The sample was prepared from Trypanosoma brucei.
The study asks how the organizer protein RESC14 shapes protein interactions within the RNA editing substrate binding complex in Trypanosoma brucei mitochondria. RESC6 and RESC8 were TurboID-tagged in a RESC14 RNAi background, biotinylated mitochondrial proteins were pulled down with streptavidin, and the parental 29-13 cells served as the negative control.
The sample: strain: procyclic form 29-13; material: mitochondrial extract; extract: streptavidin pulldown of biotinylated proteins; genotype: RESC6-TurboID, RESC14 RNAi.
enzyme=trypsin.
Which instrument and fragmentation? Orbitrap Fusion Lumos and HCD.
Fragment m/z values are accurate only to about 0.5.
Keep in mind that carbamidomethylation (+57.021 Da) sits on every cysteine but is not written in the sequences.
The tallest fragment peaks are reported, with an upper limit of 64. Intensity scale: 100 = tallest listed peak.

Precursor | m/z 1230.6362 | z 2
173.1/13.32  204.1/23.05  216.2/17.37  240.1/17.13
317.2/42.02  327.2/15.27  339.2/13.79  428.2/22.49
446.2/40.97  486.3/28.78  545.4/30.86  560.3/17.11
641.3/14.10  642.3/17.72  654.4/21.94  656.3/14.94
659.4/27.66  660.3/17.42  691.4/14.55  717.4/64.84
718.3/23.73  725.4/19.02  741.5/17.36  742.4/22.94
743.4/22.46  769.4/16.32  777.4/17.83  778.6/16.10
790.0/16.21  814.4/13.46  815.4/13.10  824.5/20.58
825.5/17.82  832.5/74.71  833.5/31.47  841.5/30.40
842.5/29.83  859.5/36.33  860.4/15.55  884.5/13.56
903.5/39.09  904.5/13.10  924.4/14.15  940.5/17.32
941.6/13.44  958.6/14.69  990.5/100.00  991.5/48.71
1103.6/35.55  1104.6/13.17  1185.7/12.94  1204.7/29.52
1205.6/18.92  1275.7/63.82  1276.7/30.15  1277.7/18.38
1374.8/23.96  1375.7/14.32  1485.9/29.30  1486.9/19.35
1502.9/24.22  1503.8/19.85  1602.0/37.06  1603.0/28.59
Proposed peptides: {"TVTNTENVVQVATISAN[Deamidated]GDVELGK": "95%"}
PTMs: deamidation on N17
Precursor mass error: +7.6 ppm
Explained intensity: 70%
Backbone bonds with an ion: 14 of 23
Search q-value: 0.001
From protein: Chaperonin HSP60, mitochondrial (HSP60, Q37683)
Position in protein: 144-167
Observed mass: 2459.258 Da
Fragment assignments:
* 204.1 = y2
* 317.2 = y3
* 446.2 = y4
* 545.4 = y5
* 717.4 = y7
* 832.5 = y8
* 903.5 = y9
* 990.5 = y10
* 1103.6 = y11
* 1204.7 = y12
* 1275.7 = y13
* 1374.8 = y14
* 1502.9 = y15
* 1602.0 = y16
* 859.5 = b8
* 958.6 = b9
* 1185.7 = b11
* 428.2 = y4-H2O
* 642.3 = y6-H2O
* 814.4 = y8-H2O
* 1485.9 = y15-NH3
* 742.4 = b7-H2O
* 841.5 = b8-H2O
* 940.5 = b9-H2O
* 173.1 = a2
* 718.3 = y7 M+1
* 833.5 = y8 M+1
* 860.4 = b8 M+1
* 904.5 = y9 M+1
* 991.5 = y10 M+1
* 1104.6 = y11 M+1
* 1205.6 = y12 M+1
* 1276.7 = y13 M+1
* 1375.7 = y14 M+1
* 1486.9 = y15-NH3 M+1
* 1503.8 = y15 M+1
* 1603.0 = y16 M+1